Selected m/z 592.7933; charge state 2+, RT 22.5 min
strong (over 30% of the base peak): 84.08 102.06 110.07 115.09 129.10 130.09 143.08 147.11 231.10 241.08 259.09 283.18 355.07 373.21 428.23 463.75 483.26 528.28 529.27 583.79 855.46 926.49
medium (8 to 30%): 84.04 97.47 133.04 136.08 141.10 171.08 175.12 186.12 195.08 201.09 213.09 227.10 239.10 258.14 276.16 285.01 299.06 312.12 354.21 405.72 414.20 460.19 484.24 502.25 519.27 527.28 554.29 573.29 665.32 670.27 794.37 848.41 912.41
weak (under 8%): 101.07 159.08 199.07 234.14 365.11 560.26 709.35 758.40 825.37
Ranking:
1. EEAPK(+57.02)AEPEK - 90%
Mods: carbamidomethylation on K5 | Calculated monoisotopic mass: 1183.5721 Da | Precursor error: -0.0 ppm | Matched intensity: 61% | Bonds covered: 8 of 9 | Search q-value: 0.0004 | Protein match: Brain acid soluble protein 1 (Basp1, Q91XV3) | Species: Mus musculus | Precursor neutral mass: 1183.572 Da
Peaks accounted for: immonium E-H2O = 84.04, immonium K-NH3 = 84.08, a1 = 102.06, y1-H2O = 129.10, y1-NH3 = 130.09, y1 = 147.11, int(EA) = 201.09, int(EP) = 227.10, a2 = 231.10, b2-H2O = 241.08, y2-H2O = 258.14, b2 = 259.09, y2 = 276.16, int(PK(+57.02)) = 283.18, b3-H2O = 312.12, int(APK(+57.02)) = 354.21, y3 = 373.21, y7++ = 428.23, y8++ = 463.75, int(EAPK(+57.02)) = 483.26, y4-H2O = 484.24, y4 = 502.25, y5 = 573.29, parent-H2O++ = 583.79, b6-H2O = 665.32, int(PK(+57.02)AEPE) = 709.35, y6 = 758.40, b7-H2O = 794.37, y7 = 855.46, y8 = 926.49

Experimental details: The analysed material came from Mus musculus. The sample: genotype: wild type. Digest: trypsin. Run on Q Exactive Plus, fragmented with HCD.